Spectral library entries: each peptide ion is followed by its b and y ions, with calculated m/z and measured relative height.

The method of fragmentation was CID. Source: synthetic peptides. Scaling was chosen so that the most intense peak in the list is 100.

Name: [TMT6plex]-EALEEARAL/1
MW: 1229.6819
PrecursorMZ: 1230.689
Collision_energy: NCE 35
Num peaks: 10
359.213 4 b1
430.250 28 b2
543.334 14 b3
559.320 17 y5
672.377 25 b4
688.362 3 y6
801.419 40 b5
872.456 100 b6
1028.557 44 b7
1099.594 17 b8

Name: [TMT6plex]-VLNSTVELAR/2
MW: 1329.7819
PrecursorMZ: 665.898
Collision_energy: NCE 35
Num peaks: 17
246.156 2 y2
329.239 48 b1
359.240 46 y3
442.323 28 b2
488.283 6 y4
556.366 21 b3
587.351 8 y5
643.398 16 b4
688.399 9 y6
744.445 29 b5
775.431 19 y7
843.514 25 b6
889.474 48 y8
972.556 94 b7
1002.558 100 y9
1085.640 26 b8
1156.677 35 b9

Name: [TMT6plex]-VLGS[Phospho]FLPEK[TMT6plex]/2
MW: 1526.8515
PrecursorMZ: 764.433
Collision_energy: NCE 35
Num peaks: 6
376.276 3 y1
602.371 6 y3
666.343 3 b4
715.455 100 y4
862.524 2 y5
926.495 3 b6